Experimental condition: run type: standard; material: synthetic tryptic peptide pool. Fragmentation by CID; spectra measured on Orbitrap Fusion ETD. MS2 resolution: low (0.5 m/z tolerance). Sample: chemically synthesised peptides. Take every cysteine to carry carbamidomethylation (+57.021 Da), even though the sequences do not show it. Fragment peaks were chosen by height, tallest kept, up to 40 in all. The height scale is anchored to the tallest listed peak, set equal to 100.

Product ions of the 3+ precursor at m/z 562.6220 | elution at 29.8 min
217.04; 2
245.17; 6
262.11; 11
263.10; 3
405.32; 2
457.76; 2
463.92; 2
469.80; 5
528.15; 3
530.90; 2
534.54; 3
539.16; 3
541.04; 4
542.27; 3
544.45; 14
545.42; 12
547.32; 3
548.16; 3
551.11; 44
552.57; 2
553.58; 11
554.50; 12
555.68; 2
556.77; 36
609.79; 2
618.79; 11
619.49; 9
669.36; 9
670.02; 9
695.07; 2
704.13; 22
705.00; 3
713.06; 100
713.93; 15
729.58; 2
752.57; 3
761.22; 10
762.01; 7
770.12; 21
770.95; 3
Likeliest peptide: FNSTEYQVVTRVDK
How sure: strong
Mass error: +1.3 ppm
Bond coverage: 4 of 13
Stretches of unproven order: N2-S3, Y6-K14
Fragment annotation: 713.06 [y12++ or b12++], 556.77 [precursor-H2O+++], 704.13 [b12-H2O++ or y12-H2O++], 770.12 [y13++], 554.50 [y9++], 262.11 [y2 or b2], 618.79 [y10++], 669.36 [y11++]